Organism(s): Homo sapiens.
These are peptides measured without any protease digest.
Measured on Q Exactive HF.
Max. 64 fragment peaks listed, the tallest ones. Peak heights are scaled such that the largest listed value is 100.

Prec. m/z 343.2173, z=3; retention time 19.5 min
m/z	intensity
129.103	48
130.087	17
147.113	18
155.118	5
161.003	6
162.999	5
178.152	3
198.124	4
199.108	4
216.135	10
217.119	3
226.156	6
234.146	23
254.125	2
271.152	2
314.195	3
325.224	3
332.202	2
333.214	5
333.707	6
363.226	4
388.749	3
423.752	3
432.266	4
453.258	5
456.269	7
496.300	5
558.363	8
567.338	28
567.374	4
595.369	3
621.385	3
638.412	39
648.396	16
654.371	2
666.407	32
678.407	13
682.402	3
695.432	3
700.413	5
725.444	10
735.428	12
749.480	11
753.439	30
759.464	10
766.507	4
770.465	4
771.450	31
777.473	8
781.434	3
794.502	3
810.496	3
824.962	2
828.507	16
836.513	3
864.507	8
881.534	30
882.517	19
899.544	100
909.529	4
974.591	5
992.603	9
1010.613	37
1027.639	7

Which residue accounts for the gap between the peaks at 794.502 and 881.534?
The step is 87.032; serine (S) has residue mass 87.032 and matches it.

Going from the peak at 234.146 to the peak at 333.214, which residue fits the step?
That is a gap of 99.068, so it matches valine (V) (residue mass 99.068).

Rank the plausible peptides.
KANRPKVSK
Match probability: 99%
Alternatives: n/a

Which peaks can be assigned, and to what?
147.113 → y(1) +K
234.146 → y(2) +S
333.214 → y(3) +V
558.363 → y(5) +PK
828.507 → y(7) +NR
899.544 → y(8) +A
567.338 → b(5)
695.432 → b(6) +K
794.502 → b(7) +V
881.534 → b(8) +S
129.103 → y(1)-H2O
130.087 → y(1)-NH3
216.135 → y(2)-H2O
217.119 → y(2)-NH3
810.496 → y(7)-H2O
882.517 → y(8)-NH3
453.258 → b(4)-NH3
678.407 → b(6)-NH3
777.473 → b(7)-NH3
388.749 → b(7)-H2O^2
864.507 → b(8)-NH3
432.266 → b(8)-H2O^2
766.507 → a(7)
1027.639 → precursor
226.156 → internal-PK
271.152 → internal-NR
325.224 → internal-PKV
496.300 → internal-NRPK

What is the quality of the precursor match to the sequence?
Error in ppm: +0.3 (calculated m/z 343.2172).

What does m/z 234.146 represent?
The ion y(2) accounts for m/z 234.146: the last 2 residues (SK), charge 1+.